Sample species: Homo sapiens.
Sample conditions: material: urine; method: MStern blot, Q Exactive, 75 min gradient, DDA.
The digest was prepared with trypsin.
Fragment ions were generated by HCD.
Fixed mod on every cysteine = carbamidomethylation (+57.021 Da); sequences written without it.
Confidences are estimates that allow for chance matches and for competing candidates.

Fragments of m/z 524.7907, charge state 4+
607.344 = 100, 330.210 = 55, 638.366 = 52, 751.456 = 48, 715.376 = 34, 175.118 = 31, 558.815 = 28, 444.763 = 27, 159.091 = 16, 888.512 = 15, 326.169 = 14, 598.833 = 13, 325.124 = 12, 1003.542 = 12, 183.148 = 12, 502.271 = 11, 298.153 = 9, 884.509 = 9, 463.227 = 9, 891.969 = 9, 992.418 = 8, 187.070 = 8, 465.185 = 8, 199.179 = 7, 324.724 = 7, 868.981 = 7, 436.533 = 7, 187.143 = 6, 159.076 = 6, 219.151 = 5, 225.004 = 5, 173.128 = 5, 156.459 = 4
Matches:
1. GEWKTLPAPLDHINLHVR (very high, 99%)
Mods: none
Chemical formula: C96H150N28O25
Intensity explained: 71%
From protein: Maltase-glucoamylase (MGAM, O43451)
Peaks accounted for: 175.118 -> y1 | 638.366 -> y5 | 751.456 -> y6 | 888.512 -> y7 | 444.763 -> y7(2+) | 1003.542 -> y8 | 502.271 -> y8(2+) | 558.815 -> y9(2+) | 607.344 -> y10(2+) | 187.070 -> b2 | 715.376 -> b6 | 598.833 -> y10-NH3(2+) | 159.076 -> a2 | 326.169 -> internal PLD | 463.227 -> internal PLDH | 159.091 -> imm W